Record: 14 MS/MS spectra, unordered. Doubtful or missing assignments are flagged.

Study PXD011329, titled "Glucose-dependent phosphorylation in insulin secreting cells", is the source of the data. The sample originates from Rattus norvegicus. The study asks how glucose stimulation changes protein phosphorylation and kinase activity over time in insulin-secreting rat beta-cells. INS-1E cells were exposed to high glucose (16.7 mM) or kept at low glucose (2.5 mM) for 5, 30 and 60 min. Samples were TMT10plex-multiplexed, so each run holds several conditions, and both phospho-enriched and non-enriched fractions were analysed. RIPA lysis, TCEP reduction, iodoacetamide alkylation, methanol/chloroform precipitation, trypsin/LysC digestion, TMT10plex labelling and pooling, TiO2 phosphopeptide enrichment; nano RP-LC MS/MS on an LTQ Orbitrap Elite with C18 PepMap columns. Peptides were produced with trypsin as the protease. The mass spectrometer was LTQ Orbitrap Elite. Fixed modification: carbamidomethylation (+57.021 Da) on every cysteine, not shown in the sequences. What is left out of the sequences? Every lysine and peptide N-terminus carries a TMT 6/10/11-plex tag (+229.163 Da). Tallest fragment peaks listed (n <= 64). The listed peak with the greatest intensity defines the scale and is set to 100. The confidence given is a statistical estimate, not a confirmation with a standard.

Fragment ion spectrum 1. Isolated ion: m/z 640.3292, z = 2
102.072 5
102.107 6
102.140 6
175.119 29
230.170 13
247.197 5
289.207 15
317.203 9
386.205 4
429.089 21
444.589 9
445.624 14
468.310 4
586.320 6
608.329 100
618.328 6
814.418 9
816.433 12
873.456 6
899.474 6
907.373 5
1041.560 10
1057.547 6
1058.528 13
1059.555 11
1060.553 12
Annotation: nothing assigned
Proposed sequence: no reliable match
Measured neutral mass: 1278.644 Da

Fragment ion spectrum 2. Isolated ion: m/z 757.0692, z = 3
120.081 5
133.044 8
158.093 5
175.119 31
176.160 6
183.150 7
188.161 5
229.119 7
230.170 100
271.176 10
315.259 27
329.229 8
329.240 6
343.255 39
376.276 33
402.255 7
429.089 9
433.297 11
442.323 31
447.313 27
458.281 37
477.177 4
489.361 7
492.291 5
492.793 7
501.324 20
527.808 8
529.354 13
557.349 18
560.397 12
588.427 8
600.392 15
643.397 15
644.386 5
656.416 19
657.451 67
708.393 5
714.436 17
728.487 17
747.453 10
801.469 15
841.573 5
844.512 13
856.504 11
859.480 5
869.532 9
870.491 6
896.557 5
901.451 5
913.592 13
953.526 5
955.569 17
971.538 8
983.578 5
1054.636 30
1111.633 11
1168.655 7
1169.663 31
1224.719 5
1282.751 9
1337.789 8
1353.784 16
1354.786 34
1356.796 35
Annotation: nothing assigned
Proposed sequence: unassigned
Measured neutral mass: 2268.186 Da

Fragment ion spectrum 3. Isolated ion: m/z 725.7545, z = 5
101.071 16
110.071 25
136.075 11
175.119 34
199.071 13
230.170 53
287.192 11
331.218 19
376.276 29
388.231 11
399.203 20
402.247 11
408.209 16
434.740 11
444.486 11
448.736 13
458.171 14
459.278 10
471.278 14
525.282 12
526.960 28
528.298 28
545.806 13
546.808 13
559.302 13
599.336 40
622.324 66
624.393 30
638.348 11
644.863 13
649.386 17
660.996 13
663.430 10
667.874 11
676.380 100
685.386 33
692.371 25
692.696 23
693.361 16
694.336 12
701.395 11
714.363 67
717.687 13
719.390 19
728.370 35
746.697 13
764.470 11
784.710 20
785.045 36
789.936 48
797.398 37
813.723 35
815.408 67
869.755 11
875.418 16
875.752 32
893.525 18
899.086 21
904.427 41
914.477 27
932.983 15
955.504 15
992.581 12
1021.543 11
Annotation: nothing assigned
Proposed sequence: unassigned
Measured neutral mass: 3623.736 Da

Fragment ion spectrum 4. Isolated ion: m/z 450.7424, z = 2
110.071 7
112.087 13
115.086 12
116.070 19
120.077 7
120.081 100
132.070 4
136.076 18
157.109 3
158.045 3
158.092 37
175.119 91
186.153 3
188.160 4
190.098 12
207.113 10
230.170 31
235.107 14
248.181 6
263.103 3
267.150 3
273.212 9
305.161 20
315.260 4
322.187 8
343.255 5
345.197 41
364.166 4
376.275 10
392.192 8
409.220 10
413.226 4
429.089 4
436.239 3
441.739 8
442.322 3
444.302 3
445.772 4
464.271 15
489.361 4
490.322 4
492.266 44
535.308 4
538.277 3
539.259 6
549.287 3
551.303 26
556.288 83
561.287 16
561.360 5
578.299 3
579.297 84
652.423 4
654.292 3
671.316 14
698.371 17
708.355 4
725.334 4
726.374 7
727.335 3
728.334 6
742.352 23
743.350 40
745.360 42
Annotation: nothing assigned
Proposed sequence: unknown
Measured neutral mass: 899.470 Da

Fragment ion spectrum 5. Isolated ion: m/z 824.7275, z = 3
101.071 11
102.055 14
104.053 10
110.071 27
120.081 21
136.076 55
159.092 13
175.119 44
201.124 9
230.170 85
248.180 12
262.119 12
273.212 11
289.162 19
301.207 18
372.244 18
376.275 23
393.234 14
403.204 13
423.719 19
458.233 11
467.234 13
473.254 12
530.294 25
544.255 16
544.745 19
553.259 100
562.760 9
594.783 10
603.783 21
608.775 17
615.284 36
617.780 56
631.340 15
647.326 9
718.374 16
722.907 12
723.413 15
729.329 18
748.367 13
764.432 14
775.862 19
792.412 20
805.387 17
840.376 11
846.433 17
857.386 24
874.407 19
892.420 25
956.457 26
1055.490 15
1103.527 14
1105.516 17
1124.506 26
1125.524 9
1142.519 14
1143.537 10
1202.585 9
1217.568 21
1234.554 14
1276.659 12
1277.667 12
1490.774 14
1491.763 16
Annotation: nothing assigned
Proposed sequence: unknown
Measured neutral mass: 2471.161 Da

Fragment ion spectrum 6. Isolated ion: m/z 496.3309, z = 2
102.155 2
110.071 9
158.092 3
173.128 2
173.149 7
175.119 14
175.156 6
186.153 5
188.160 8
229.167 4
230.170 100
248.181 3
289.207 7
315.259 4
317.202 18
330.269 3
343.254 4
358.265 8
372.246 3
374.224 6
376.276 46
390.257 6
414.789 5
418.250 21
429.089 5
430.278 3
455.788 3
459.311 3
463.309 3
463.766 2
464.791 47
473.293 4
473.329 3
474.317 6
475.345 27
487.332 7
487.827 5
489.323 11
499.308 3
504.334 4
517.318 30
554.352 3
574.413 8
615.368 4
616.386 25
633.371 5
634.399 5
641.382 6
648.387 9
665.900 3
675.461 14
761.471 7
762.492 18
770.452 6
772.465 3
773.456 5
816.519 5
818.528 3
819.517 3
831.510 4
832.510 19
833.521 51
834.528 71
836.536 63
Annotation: nothing assigned
Proposed sequence: unknown
Measured neutral mass: 990.647 Da

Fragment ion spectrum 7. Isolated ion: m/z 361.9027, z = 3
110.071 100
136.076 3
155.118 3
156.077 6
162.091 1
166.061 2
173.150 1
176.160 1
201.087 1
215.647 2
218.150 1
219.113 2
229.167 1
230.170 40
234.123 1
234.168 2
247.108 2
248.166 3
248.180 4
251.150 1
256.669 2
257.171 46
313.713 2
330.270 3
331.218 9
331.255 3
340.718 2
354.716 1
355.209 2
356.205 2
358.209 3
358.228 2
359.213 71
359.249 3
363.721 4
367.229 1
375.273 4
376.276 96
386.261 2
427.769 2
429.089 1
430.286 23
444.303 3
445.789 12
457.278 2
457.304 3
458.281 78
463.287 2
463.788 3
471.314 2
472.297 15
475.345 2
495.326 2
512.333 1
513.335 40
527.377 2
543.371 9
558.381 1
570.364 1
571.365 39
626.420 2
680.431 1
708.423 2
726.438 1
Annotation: nothing assigned
Proposed sequence: not identified
Measured neutral mass: 1082.686 Da

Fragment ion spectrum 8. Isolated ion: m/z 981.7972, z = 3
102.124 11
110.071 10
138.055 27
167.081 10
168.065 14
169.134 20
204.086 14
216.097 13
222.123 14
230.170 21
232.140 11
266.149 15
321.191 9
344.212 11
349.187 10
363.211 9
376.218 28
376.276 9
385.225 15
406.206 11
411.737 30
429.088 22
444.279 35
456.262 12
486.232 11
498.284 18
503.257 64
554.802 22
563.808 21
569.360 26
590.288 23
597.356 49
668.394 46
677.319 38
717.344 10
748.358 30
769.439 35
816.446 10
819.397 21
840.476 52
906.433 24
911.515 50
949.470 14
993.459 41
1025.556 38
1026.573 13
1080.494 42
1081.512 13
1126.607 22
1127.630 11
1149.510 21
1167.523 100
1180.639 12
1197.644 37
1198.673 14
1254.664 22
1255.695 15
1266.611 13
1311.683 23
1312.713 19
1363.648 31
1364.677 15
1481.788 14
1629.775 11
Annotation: nothing assigned
Proposed sequence: not identified
Measured neutral mass: 2942.370 Da

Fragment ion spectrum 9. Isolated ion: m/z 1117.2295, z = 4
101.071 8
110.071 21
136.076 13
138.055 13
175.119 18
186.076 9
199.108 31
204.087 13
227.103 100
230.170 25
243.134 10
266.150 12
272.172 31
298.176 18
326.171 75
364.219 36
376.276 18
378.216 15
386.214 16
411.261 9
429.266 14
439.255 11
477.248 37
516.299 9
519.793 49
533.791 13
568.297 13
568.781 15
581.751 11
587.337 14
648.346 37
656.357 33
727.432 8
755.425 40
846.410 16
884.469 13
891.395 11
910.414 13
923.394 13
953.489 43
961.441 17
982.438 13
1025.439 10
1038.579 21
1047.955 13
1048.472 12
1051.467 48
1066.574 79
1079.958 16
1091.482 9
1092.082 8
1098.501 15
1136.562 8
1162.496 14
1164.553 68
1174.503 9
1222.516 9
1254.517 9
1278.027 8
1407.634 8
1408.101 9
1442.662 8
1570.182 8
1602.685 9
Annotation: nothing assigned
Proposed sequence: unassigned
Measured neutral mass: 4464.889 Da

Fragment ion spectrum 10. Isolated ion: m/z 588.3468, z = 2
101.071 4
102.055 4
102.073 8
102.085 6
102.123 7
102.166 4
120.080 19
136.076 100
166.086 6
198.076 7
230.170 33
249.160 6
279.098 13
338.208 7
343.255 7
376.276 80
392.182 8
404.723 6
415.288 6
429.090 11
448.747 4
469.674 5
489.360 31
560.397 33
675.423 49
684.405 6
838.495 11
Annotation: nothing assigned
Proposed sequence: no peptide assigned
Measured neutral mass: 1174.679 Da

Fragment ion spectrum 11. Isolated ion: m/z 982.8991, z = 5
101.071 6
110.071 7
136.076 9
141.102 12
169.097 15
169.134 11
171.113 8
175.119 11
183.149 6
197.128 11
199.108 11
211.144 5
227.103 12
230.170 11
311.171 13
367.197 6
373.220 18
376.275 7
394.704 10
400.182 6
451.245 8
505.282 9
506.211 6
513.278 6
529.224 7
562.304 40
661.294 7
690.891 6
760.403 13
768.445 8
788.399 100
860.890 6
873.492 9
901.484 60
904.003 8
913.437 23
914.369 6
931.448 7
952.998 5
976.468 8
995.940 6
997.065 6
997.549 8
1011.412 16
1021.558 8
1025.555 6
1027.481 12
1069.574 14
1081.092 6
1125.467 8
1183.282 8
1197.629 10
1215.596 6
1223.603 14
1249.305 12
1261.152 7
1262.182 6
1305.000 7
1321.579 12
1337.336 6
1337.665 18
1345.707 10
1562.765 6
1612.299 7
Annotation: nothing assigned
Proposed sequence: no confident match
Measured neutral mass: 4909.459 Da

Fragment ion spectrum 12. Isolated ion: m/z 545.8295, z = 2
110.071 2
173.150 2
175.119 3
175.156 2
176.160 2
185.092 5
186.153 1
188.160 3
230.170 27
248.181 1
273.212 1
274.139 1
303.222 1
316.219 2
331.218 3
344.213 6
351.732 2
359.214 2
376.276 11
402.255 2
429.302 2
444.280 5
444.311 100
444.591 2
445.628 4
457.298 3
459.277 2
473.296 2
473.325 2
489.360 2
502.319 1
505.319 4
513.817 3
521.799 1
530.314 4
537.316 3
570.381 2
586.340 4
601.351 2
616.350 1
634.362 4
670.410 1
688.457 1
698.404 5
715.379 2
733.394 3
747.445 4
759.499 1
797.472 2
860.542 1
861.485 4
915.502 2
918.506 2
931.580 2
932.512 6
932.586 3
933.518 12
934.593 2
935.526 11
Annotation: nothing assigned
Proposed sequence: no peptide assigned
Measured neutral mass: 1089.644 Da

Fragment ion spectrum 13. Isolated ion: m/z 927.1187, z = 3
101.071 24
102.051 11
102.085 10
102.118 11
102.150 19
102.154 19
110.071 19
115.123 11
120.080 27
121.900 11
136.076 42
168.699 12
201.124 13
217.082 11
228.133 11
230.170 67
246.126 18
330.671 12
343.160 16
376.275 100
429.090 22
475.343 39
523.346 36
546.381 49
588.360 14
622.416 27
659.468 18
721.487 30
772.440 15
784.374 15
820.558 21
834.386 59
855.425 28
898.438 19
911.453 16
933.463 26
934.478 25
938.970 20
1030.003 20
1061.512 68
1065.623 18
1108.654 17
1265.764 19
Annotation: 101.071 imm(Q), 230.170 whole tag, 376.275 y1, 475.343 y2, 546.381 y3, 659.468 y4, 772.440 b6
Proposed sequence: STAPVSS[Phospho]DSQSRPCPS[Phospho]SLAVK, 0.10 / STAPVSS[Phospho]DSQSRPCPSS[Phospho]LAVK, 0.10 / STAPVSSDS[Phospho]QSRPCPS[Phospho]SLAVK, 0.10 / STAPVSSDS[Phospho]QSRPCPSS[Phospho]LAVK, 0.05
Measured neutral mass: 2778.334 Da

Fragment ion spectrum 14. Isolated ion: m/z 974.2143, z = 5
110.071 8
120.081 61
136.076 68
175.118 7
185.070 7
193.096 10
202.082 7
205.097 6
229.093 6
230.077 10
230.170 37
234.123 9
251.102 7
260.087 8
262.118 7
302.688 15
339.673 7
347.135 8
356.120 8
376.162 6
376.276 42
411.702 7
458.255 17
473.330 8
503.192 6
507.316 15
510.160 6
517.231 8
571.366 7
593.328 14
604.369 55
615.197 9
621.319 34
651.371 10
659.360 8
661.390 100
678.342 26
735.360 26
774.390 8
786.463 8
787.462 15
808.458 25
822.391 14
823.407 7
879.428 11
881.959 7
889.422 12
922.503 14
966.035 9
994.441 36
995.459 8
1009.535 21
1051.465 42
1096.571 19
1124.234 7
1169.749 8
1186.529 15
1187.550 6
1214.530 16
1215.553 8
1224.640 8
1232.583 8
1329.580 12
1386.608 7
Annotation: nothing assigned
Proposed sequence: no peptide assigned
Measured neutral mass: 4866.035 Da